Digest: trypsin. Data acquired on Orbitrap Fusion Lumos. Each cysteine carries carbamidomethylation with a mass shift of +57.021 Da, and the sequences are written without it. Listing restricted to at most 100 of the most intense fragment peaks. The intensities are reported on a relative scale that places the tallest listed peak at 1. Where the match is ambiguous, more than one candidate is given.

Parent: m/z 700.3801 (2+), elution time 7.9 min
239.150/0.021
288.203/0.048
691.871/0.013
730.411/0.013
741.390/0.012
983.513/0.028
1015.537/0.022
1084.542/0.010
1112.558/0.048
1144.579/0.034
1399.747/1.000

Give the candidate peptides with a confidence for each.
VREGEVALEELR - 0.99

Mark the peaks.
prec at 1399.75, y2 at 288.20, b10 at 1112.56, y10 at 1144.58, b9 at 983.51, y9 at 1015.54, b2-NH3 at 239.15, prec-NH3++ at 691.87, y6 at 730.41, b7 at 741.39